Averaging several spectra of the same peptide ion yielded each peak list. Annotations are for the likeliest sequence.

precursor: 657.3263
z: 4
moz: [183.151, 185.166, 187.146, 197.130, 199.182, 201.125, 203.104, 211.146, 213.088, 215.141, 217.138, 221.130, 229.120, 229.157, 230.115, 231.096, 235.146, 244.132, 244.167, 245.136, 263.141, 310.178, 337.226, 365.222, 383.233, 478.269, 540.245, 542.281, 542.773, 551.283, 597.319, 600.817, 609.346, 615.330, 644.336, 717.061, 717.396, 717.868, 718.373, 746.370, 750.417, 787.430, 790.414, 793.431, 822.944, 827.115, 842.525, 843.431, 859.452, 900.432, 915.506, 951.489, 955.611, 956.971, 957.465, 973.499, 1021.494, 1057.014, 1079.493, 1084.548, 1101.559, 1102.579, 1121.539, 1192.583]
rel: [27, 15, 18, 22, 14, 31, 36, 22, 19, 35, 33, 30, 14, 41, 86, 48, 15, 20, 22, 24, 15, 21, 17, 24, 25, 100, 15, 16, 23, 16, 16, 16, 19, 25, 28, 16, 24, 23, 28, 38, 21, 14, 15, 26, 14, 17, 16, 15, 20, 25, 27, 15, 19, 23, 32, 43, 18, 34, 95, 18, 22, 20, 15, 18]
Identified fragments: y2 = 310.178, y4 = 478.269, y5 = 615.330, y6 = 746.370, y7 = 859.452, y8 = 973.499, y9 = 1101.559, y9 2+ = 551.283, y10 2+ = 600.817, y11 2+ = 644.336, y12 2+ = 717.868, y15 2+ = 900.432, y16 2+ = 956.971, y17 2+ = 1021.494, y18 2+ = 1057.014, y19 2+ = 1121.539, b10 = 1079.493, b11 = 1192.583, y9-NH3 2+ = 542.773, y12 2+ 13C = 718.373, y16 2+ 13C = 957.465, y9 13C = 1102.579
Putative peptide: GLLTEAELDDIFSVQNLMHPAYK with a sodium ion in place of a proton (+21.982 Da); the site is not settled
Est. probability: 0.99

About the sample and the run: Sample organism: Escherichia coli. Fragmented by HCD.